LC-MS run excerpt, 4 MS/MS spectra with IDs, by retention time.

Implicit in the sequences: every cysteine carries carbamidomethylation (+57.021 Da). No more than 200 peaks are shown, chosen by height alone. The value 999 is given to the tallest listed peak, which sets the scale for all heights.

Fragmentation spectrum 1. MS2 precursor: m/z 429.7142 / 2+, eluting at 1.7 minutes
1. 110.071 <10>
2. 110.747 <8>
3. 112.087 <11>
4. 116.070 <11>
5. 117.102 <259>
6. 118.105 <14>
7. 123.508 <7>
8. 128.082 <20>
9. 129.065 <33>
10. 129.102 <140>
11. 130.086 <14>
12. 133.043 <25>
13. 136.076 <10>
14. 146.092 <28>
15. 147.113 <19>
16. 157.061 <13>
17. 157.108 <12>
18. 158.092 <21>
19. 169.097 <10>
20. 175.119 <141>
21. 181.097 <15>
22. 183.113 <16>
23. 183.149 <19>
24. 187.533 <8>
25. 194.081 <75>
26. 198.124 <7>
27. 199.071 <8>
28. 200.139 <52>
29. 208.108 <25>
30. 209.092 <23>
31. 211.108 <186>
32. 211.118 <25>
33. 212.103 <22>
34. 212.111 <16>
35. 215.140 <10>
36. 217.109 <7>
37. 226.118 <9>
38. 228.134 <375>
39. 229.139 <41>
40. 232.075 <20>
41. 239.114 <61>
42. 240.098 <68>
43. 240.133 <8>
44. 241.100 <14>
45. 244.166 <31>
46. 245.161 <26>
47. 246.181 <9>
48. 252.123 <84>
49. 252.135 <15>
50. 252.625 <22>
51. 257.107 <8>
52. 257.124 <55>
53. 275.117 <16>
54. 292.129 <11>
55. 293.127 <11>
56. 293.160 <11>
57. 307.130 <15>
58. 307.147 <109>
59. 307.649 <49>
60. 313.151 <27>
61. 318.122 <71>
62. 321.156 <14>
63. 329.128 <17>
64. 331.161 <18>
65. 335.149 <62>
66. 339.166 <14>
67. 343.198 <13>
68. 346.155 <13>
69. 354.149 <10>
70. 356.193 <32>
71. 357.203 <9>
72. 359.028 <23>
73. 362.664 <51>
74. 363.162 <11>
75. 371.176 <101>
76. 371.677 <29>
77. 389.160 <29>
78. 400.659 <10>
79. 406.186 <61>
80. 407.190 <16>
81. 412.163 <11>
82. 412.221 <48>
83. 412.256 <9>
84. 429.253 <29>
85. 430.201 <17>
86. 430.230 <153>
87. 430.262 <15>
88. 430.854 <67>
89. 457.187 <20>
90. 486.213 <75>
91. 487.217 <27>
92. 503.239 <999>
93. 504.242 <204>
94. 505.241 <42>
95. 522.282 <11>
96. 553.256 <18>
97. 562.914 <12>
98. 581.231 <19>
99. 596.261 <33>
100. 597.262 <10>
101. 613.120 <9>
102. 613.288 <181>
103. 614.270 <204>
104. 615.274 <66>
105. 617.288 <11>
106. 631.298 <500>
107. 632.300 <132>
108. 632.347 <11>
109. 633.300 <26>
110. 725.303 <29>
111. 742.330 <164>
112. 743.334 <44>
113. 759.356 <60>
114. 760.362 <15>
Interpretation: VQQPACR
Assignment confidence: firm
Identified fragments:
immonium R-NH3 112.09
immonium C(cam) 133.04
y(1)-H2O 157.11
y(1)-NH3 158.09
PA internal 169.10
y(1) 175.12
QP-CO internal 198.12
a(2) 200.14
b(2)-NH3 211.11
b(2)-NH3 M+1 212.11
QP internal 226.12
b(2) 228.13
b(2) M+1 229.14
AC internal 232.08
y(4)++ 252.12
y(4)++ M+1 252.63
QQ internal 257.12
y(2)-NH3 318.12
PAC internal 329.13
y(2) 335.15
b(3)-NH3 339.17
b(3) 356.19
y(3)-NH3 389.16
y(3) 406.19
y(3) M+1 407.19
QPAC internal 457.19
y(4)-NH3 486.21
y(4)-NH3 M+1 487.22
y(4) 503.24
y(4) M+1 504.24
y(4) M+2 505.24
y(5)-NH3 614.27
y(5)-NH3 M+1 615.27
y(5) 631.30
y(5) M+1 632.30
y(5) M+2 633.30
y(6)-NH3 742.33
y(6)-NH3 M+1 743.33
y(6) 759.36
y(6) M+1 760.36

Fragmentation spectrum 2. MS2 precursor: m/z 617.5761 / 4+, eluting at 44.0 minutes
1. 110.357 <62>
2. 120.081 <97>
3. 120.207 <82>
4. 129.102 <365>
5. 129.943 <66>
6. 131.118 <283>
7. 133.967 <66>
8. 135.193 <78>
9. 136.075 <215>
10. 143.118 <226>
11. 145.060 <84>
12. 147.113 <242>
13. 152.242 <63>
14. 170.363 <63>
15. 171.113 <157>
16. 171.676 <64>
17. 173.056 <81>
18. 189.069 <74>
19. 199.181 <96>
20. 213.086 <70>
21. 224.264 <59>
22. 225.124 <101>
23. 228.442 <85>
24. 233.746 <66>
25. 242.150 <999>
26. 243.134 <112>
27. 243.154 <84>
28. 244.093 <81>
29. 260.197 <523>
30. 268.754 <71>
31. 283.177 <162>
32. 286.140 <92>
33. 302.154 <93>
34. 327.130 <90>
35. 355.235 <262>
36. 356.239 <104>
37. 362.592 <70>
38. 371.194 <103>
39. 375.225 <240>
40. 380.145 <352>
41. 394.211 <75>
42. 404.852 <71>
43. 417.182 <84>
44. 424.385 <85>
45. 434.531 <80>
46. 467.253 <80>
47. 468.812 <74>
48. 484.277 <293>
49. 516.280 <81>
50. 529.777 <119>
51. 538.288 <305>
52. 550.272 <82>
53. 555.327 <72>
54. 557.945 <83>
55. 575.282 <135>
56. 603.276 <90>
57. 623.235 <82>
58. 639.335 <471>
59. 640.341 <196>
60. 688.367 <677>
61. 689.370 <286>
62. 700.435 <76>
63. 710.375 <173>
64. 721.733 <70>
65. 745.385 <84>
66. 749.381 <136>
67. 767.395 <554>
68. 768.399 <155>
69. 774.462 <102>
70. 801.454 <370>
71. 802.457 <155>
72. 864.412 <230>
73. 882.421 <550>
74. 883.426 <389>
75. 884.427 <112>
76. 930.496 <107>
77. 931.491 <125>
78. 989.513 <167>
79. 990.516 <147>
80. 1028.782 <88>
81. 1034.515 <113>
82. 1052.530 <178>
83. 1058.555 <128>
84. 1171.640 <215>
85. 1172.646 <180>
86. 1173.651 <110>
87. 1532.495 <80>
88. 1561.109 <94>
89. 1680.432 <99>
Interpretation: LQLEPGKEYLIMGLDGATYDLK
Assignment confidence: firm
Identified fragments:
y(1)-H2O 129.10
immonium Y 136.08
GL-CO internal 143.12
DG-CO internal 145.06
y(1) 147.11
GL internal 171.11
DG internal 173.06
MG internal 189.07
b(2)-NH3 225.12
b(2) 242.15
LE internal 243.13
b(2) M+1 243.15
DGA internal 244.09
y(2) 260.20
PGK internal 283.18
GLD internal 286.14
IMG internal 302.15
b(3) 355.24
b(3) M+1 356.24
QLE internal 371.19
y(3) 375.23
TYD internal 380.15
MGLD internal 417.18
b(4)-NH3 467.25
b(4) 484.28
b(9)++ 529.78
y(4) 538.29
PGKEY internal 575.28
y(5) 639.34
y(5) M+1 640.34
PGKEYL internal 688.37
PGKEYL internal M+1 689.37
y(6) 710.38
y(7)-H2O 749.38
y(7) 767.40
y(7) M+1 768.40
y(8)-H2O 864.41
y(8) 882.42
y(8) M+1 883.43
y(8) M+2 884.43
y(10)-H2O 1034.52
y(10) 1052.53
b(9) 1058.56
b(10) 1171.64
b(10) M+1 1172.65
b(10) M+2 1173.65

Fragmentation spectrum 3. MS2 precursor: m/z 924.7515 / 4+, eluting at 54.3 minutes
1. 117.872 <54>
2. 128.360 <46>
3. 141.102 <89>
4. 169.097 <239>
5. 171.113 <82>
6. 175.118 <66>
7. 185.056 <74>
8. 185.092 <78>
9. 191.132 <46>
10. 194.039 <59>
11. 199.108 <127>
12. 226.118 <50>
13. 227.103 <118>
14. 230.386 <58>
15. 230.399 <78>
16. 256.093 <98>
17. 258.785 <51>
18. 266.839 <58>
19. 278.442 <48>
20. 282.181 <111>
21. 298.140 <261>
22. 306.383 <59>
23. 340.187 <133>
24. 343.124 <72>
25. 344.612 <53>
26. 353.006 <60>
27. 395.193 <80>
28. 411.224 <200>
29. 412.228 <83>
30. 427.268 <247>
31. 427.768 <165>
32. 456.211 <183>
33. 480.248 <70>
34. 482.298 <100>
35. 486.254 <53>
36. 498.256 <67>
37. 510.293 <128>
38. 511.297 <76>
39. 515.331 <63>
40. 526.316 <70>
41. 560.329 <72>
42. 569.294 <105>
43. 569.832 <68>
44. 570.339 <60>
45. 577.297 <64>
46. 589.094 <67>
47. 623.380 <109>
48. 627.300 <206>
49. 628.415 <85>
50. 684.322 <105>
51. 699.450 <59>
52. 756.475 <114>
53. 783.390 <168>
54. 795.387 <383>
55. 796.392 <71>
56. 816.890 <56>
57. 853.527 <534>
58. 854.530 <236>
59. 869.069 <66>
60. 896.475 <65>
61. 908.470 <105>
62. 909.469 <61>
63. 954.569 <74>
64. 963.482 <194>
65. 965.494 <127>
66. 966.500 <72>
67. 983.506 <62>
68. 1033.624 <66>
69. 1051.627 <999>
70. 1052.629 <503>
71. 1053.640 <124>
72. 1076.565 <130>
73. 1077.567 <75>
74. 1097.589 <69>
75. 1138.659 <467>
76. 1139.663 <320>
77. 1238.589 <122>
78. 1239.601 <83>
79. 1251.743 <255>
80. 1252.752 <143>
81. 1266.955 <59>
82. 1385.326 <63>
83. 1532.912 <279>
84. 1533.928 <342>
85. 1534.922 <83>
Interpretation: DSAPAELVLSDGTLPAPELSAEPAILSPTPGALVQLR
Assignment confidence: good
Identified fragments:
AP-CO internal 141.10
AP internal 169.10
PT-CO internal 171.11
y(1) 175.12
b(2)-H2O 185.06
SP internal 185.09
PT internal 199.11
PGA internal 226.12
PE internal 227.10
b(3)-H2O 256.09
LPA internal 282.18
PAE internal 298.14
PEL internal 340.19
PAPE internal 395.19
PAEL internal 411.22
PAEL internal M+1 412.23
y(8)++ 427.27
y(8)++ M+1 427.77
PAILS internal 482.30
PELSA internal 498.26
PAELV internal 510.29
PAELV internal M+1 511.30
y(4) 515.33
y(10)++ 526.32
y(11)++ 569.83
y(11)++ M+1 570.34
PAELVL internal 623.38
PELSAE internal 627.30
y(5) 628.42
b(7) 684.32
y(6) 699.45
y(7) 756.48
b(8) 783.39
y(8) 853.53
y(8) M+1 854.53
b(9) 896.48
y(9) 954.57
b(10)-H2O 965.49
b(10)-H2O M+1 966.50
b(10) 983.51
y(10)-H2O 1033.62
y(10) 1051.63
y(10) M+1 1052.63
y(10) M+2 1053.64
y(11) 1138.66
y(11) M+1 1139.66
b(13)-H2O 1238.59
b(13)-H2O M+1 1239.60
y(12) 1251.74
y(12) M+1 1252.75
y(15) 1532.91
y(15) M+1 1533.93
y(15) M+2 1534.92

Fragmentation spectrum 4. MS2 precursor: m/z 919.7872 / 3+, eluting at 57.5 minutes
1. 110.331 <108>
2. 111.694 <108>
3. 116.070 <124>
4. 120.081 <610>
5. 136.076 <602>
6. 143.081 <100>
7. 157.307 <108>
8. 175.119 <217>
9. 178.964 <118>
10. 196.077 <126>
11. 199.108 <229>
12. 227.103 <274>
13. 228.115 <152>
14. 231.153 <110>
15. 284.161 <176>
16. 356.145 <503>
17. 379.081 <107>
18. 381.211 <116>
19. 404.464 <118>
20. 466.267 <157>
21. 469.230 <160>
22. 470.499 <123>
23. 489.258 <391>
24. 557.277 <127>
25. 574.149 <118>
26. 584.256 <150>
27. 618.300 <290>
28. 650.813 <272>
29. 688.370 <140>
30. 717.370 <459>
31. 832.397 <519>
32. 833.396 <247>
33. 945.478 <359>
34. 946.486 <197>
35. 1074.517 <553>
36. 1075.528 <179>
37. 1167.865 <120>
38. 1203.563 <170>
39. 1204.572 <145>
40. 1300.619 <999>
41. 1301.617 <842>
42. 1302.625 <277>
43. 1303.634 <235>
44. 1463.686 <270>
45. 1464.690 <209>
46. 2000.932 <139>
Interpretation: STLSLTCLITGFYPEEIDVEWQR
Assignment confidence: good
Identified fragments:
immonium F 120.08
immonium Y 136.08
y(1) 175.12
PE-CO internal 199.11
PE internal 227.10
b(3)-H2O 284.16
PEE internal 356.15
PEEI internal 469.23
y(3) 489.26
PEEID internal 584.26
y(4) 618.30
y(10)++ 650.81
y(5) 717.37
y(6) 832.40
y(6) M+1 833.40
y(7) 945.48
y(7) M+1 946.49
y(8) 1074.52
y(8) M+1 1075.53
y(9) 1203.56
y(9) M+1 1204.57
y(10) 1300.62
y(10) M+1 1301.62
y(10) M+2 1302.63
y(10) M+3 1303.63
y(11) 1463.69
y(11) M+1 1464.69

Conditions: The sample was digested using trypsin. Data were collected on Q Exactive.